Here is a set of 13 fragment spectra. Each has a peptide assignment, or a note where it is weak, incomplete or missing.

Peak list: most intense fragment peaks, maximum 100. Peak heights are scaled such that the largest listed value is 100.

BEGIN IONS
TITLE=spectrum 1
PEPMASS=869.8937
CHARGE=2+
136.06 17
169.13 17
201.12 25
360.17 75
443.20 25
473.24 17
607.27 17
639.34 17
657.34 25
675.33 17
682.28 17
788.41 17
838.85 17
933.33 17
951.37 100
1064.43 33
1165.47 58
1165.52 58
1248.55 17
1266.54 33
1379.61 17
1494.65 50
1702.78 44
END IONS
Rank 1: LMDLTTLNDDDTDEK, probability 99%
Chemical formula: C70H115N17O32S
Theoretical neutral mass: 1737.7615 Da
Error: +6.5 ppm
Peak assignments: b3 at 360.17, b4 at 473.24, y5 at 607.27, b6-H2O at 657.34, b6 at 675.33, b7 at 788.41, y8-H2O at 933.33, y8 at 951.37, y9 at 1064.43, y10 at 1165.47, y11 at 1266.54, y12 at 1379.61, y13 at 1494.65

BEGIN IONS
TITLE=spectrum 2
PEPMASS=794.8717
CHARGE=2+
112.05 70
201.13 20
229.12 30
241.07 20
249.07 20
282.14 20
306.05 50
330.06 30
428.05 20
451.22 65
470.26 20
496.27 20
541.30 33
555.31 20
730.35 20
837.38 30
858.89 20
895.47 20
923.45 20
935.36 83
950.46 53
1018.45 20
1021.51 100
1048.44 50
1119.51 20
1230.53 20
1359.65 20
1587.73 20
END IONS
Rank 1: VELQALTTS(+79.97)DFER, probability 70% or VELQALTT(+79.97)SDFER, probability 15% or VELQALT(+79.97)TSDFER, probability 5%
The peaks do not settle the modification site.
Peak assignments for the first candidate: b2 at 229.12, b4 at 470.26, b5 at 541.30, y7-H3PO4 at 837.38, y7 at 935.36, y8-H3PO4 at 950.46, y9-H3PO4 at 1021.51, y8 at 1048.44

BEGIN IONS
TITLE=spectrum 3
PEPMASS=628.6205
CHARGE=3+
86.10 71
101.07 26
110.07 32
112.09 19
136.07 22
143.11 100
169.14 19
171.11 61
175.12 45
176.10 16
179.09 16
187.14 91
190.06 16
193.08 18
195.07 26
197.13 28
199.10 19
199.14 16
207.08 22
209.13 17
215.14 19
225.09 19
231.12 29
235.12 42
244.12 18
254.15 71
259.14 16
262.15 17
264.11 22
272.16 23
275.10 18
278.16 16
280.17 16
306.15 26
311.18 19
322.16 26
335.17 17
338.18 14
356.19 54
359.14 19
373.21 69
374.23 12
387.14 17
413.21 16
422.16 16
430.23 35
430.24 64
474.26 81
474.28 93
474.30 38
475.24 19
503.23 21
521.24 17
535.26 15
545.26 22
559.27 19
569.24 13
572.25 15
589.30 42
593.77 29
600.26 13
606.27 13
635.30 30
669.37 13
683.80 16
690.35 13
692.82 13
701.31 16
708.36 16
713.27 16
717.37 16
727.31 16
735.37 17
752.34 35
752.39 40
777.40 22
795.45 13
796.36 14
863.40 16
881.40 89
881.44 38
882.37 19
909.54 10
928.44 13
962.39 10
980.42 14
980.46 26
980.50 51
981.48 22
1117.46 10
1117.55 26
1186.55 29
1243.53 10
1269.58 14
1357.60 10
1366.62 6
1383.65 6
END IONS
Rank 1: GITINTS(+79.97)HVEYDTPTR, probability 90% or GITINT(+79.97)SHVEYDTPTR, probability 5%
The peaks do not settle the modification site.
Chemical formula: C77H123N22O31P
Theoretical neutral mass: 1882.8462 Da
Error: -3.5 ppm
Peak assignments for the first candidate: imm. L/I at 86.10, imm. H at 110.07, b2 at 171.11, y1 at 175.12, b3-H2O at 254.15, y2-NH3 at 259.14, b3 at 272.16, y3-NH3 at 356.19, y3 at 373.21, y4 at 474.28, y9²⁺ at 559.27, y5 at 589.30, y10-H3PO4²⁺ at 593.77, b7-H3PO4 at 669.37, y12-H3PO4²⁺ at 701.31, y6 at 752.34, y7-H2O at 863.40, y7 at 881.40, y8 at 980.46, y9 at 1117.55, y10-H3PO4 at 1186.55

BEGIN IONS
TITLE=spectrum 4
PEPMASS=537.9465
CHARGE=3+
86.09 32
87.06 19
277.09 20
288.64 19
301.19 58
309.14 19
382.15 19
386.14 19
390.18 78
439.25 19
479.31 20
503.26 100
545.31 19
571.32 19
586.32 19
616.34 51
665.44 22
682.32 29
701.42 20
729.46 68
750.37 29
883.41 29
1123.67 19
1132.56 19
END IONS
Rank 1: M(+15.99)ELLLLSNS(+79.97)TLPGK, probability 50% or M(+15.99)ELLLLSNST(+79.97)LPGK, probability 35% or M(+15.99)ELLLLS(+79.97)NSTLPGK, probability 5%
The peaks do not settle the modification site.
Peak assignments for the first candidate: b2 at 277.09, y3 at 301.19, b3 at 390.18, b4 at 503.26, b5 at 616.34, y6 at 682.32, y8 at 883.41

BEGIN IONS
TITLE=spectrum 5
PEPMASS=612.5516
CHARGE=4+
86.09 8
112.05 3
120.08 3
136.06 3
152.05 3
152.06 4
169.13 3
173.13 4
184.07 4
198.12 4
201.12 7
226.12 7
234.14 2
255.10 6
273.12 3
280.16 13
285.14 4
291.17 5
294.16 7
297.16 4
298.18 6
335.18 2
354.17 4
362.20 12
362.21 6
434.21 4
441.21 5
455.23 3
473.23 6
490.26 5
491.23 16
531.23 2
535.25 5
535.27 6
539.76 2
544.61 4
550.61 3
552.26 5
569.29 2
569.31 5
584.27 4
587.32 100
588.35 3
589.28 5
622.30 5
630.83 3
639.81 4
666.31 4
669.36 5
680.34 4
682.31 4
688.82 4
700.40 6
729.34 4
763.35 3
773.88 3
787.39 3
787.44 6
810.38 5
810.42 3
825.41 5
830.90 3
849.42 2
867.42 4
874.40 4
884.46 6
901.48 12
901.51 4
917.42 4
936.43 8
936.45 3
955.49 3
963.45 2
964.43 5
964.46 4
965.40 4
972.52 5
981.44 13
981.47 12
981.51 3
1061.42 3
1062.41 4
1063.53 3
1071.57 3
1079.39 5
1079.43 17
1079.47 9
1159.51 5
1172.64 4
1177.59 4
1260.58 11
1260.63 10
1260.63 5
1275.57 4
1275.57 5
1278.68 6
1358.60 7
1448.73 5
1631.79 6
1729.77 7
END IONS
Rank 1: S(+79.97)QTVHFQGNPVTVANSIPQAGSK, probability 75% or SQT(+79.97)VHFQGNPVTVANSIPQAGSK, probability 25%
The peaks do not settle the modification site.
Peak assignments for the first candidate: imm. F at 120.08, internal HF at 285.14, y3 at 291.17, y6²⁺ at 294.16, internal PQA at 297.16, internal PVT at 298.18, y4 at 362.20, b8-H3PO4²⁺ at 434.21, internal PQAGS at 441.21, y5-NH3 at 473.23, y5 at 490.26, b9-H3PO4²⁺ at 491.23, b5-H3PO4 at 535.25, b10-H3PO4²⁺ at 539.76, y6-H2O at 569.31, y6 at 587.32, b12-H3PO4²⁺ at 639.81, b12²⁺ at 688.82, y7 at 700.40, b13-H2O²⁺ at 729.34, b14²⁺ at 773.88, y8 at 787.44, b7-H3PO4 at 810.38, b16-H3PO4²⁺ at 825.41, b8-H3PO4 at 867.42, b16²⁺ at 874.40, y9-NH3 at 884.46, y9 at 901.48, y10-NH3 at 955.49, b8 at 965.40, y10 at 972.52, b9-H3PO4 at 981.44, b9-H2O at 1061.42, b9-NH3 at 1062.41, y11 at 1071.57, b9 at 1079.43, y12 at 1172.64, b11-H3PO4 at 1177.59, b11 at 1275.57, b12-H2O at 1358.60, b14-H3PO4 at 1448.73, b16-H2O at 1729.77

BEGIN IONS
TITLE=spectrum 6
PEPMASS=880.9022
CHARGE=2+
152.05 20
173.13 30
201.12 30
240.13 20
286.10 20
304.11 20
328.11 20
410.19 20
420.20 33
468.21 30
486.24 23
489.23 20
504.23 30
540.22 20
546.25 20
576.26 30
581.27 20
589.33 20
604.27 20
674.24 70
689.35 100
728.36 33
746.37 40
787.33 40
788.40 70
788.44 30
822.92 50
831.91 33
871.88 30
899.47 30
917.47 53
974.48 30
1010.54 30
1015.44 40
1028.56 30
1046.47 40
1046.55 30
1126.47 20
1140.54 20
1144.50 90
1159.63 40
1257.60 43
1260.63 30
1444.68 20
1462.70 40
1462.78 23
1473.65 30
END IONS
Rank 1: SLSDTLEEVLSSS(+79.97)GEK, probability 65% or SLSDTLEEVLSS(+79.97)SGEK, probability 30%
The peaks do not settle the modification site.
Peak assignments for the first candidate: y5-H3PO4 at 489.23, b5 at 504.23, y6 at 674.24, y7-H3PO4 at 689.35, b7-H2O at 728.36, b7 at 746.37, y7 at 787.33, y15-H3PO4²⁺ at 788.40, precursor-H3PO4²⁺ at 831.91, y9-H3PO4 at 917.47, b9 at 974.48, y9 at 1015.44, y10-H2O at 1126.47, y10 at 1144.50, y12-H3PO4 at 1260.63, y14-H3PO4 at 1462.70, y13 at 1473.65

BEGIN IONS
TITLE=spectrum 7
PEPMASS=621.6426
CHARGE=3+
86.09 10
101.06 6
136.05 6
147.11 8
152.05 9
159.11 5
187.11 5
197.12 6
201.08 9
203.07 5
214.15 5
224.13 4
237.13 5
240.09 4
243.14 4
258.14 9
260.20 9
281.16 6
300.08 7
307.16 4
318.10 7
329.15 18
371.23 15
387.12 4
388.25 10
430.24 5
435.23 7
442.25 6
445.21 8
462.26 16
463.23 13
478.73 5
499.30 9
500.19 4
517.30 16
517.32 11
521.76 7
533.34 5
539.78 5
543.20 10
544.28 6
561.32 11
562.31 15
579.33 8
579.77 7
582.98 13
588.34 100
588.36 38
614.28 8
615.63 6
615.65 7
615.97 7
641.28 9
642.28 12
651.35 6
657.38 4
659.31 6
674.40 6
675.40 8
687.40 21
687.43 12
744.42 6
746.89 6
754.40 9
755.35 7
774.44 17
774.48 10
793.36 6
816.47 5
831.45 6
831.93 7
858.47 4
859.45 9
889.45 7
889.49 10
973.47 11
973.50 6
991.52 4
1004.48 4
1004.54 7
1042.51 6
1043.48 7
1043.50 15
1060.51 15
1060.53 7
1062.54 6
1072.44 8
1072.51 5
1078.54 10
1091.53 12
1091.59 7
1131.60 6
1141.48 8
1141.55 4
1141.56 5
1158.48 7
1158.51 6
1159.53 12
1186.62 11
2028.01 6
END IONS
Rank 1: QLT(+79.97)HVLSDDSVAEQLK, probability 65% or QLTHVLS(+79.97)DDSVAEQLK, probability 30%
The peaks do not settle the modification site.
Peak assignments for the first candidate: y2 at 260.20, b5-H3PO4²⁺ at 281.16, internal AEQ at 329.15, y3-NH3 at 371.23, y3 at 388.25, y4 at 517.30, b4-NH3 at 543.20, b5-H3PO4 at 561.32, y5 at 588.34, precursor-H2O³⁺ at 615.63, b5-H2O at 641.28, b5-NH3 at 642.28, b6-H3PO4 at 674.40, y6 at 687.40, b6-NH3 at 755.35, y7 at 774.44, b14-H2O²⁺ at 793.36, y8 at 889.45, y9 at 1004.48, b9-NH3 at 1072.44, b10-H3PO4 at 1078.54, y10 at 1091.53, b10-H2O at 1158.48, y11-H2O at 1186.62

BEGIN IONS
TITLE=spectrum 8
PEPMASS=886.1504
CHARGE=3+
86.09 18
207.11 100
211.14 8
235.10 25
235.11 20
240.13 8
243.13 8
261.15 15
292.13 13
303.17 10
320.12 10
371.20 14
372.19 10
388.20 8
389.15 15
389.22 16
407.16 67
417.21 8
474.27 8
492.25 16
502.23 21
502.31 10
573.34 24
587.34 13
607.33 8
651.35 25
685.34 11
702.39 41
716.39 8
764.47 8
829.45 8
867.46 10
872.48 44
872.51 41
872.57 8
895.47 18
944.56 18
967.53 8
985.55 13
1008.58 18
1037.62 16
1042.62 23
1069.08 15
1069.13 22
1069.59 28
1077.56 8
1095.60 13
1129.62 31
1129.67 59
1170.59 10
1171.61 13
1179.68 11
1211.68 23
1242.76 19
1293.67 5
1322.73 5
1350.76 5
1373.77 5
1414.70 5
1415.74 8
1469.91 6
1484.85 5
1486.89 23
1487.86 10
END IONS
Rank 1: SFGDIPLVHGM(+15.99)PFISGIGIEALQNK, probability 90%
Chemical formula: C121H190N30O35S
Theoretical neutral mass: 2655.3731 Da
Error: +21.2 ppm
Peak assignments: b2 at 235.11, b3 at 292.13, y3-NH3 at 372.19, b4-H2O at 389.15, y3 at 389.22, b4 at 407.16, b5-H2O at 502.23, y4 at 502.31, y5 at 573.34, y6-NH3 at 685.34, y6 at 702.39, b8 at 829.45, y8 at 872.48, y10 at 1042.62, y20²⁺ at 1069.08, y20²⁺+i at 1069.59, y11 at 1129.62, b11 at 1170.59, y23²⁺ at 1211.68, b13 at 1414.70

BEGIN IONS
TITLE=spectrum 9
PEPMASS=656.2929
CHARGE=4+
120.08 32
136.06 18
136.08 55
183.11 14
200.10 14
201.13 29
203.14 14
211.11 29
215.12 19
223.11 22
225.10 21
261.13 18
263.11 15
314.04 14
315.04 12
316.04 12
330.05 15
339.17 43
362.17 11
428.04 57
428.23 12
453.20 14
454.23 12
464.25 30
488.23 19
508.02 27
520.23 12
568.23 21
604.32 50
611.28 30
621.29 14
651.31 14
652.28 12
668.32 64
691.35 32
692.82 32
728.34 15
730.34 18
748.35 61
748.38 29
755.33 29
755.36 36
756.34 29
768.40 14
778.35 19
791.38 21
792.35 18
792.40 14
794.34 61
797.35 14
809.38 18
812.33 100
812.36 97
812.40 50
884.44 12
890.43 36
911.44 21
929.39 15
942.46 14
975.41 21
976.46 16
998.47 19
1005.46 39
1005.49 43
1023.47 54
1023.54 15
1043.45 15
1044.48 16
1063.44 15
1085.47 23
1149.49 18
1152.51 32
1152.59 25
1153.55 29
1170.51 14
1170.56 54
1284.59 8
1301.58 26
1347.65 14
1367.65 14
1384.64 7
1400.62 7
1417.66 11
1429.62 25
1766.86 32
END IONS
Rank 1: EVQVSHEVDFMTASSYGSGM(+15.99)STTR, probability 90%
Chemical formula: C108H168N30O42S2
Theoretical neutral mass: 2621.1374 Da
Error: +1.9 ppm
Peak assignments: imm. F at 120.08, imm. Y at 136.08, b2-H2O at 211.11, b3-H2O at 339.17, y4 at 464.25, y5 at 611.28, y13-H2O²⁺ at 652.28, b12-H2O²⁺ at 692.82, b13-H2O²⁺ at 728.34, y7 at 755.33, b7-H2O at 791.38, b7-NH3 at 792.35, y8-H2O at 794.34, b7 at 809.38, y8 at 812.36, b8-H2O at 890.43, y9 at 975.41, b9-H2O at 1005.46, b9 at 1023.47, y11 at 1149.49, b10-H2O at 1152.51, b10 at 1170.56, b11 at 1301.58, b12-H2O at 1384.64

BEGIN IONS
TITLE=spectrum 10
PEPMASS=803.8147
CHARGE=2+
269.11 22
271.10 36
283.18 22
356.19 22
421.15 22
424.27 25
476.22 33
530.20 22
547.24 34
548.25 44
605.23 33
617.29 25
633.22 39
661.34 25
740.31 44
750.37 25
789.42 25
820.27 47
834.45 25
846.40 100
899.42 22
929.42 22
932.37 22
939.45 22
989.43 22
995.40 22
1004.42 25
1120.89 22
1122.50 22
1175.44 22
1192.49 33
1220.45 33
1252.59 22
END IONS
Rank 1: no reliable match

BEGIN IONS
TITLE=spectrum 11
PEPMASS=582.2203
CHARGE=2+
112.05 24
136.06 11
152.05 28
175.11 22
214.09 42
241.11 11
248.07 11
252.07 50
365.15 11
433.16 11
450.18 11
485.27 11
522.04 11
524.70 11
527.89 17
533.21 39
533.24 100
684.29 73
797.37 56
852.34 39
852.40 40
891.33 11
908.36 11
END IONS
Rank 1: no reliable match

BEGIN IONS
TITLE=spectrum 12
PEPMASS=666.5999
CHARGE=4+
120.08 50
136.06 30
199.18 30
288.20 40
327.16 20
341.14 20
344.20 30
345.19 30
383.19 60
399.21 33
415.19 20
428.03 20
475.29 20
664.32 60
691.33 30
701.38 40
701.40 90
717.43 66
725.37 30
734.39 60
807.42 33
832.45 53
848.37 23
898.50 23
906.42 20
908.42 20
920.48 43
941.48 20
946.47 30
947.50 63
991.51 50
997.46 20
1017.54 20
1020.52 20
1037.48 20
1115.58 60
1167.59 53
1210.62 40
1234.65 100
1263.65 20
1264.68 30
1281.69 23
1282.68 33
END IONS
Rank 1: LGFAIAHALDNSAPAVDGIEPELQSK, probability 60% or something else, probability 40%
Peak assignments: imm. F at 120.08, y3-H2O at 344.20, y4 at 475.29, y6 at 701.38, b15²⁺ at 725.37, y10 at 1115.58, b12 at 1210.62, b13-H2O at 1263.65

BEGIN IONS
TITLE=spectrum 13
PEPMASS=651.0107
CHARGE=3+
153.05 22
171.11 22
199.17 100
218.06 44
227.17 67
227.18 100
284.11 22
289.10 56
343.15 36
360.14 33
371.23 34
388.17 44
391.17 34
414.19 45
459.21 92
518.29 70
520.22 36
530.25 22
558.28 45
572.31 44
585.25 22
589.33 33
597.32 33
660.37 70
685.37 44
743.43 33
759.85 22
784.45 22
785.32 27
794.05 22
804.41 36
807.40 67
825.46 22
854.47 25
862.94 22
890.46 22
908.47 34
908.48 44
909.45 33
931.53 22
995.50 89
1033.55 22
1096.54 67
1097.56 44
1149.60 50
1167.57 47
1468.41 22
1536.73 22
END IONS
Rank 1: no confident match

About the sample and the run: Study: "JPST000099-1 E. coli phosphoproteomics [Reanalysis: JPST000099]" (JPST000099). Organism: Escherichia coli. Digest: trypsin. For these measurements the instrument was TripleTOF 5600.